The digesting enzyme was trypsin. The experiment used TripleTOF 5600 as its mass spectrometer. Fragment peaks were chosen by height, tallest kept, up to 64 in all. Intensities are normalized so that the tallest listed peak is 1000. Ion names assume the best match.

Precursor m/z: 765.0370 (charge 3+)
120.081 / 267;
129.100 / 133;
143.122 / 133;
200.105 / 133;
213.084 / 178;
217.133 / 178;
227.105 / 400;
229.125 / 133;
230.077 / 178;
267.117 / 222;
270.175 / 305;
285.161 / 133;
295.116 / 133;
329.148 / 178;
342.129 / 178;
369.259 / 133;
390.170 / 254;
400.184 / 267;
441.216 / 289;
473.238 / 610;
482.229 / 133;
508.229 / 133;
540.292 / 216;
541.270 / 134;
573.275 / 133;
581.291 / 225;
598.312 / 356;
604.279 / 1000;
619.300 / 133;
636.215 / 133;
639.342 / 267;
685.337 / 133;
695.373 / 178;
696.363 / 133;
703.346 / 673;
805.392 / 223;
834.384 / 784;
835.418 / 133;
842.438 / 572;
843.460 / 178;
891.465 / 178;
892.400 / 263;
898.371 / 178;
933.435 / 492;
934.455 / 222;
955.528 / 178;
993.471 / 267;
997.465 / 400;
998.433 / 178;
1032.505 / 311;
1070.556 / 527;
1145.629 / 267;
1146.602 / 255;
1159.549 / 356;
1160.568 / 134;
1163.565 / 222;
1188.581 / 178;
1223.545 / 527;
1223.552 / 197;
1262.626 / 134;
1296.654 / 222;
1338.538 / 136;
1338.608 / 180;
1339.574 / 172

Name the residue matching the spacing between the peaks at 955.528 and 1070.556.
A gap of 115.028 fits aspartate (D), residue mass 115.027.

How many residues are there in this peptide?
19 residues long.

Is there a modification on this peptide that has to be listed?
Yes, this peptide has oxidation on M17.

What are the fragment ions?
y3 +M[+15.9949]FK at 441.216; y4 +Y at 604.279; y5 +V at 703.346; y6 +M at 834.384; y7 +Y at 997.465; y9 +PE at 1223.545; b6 at 598.312; b7 +P at 695.373; b8 +F at 842.438; b9 +I at 955.528; b10 +D at 1070.556; b12 +PE at 1296.654; y9-64 at 1159.549; b6-17 at 581.291; int DPE at 342.129; int AVND at 400.184; int DPFI at 473.238; imm(F) at 120.081

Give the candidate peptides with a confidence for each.
VVAVNDPFIDPEYMVYM[+15.9949]FK
How sure: 0.99

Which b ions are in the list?
b6, b7, b8, b9, b10 and b12.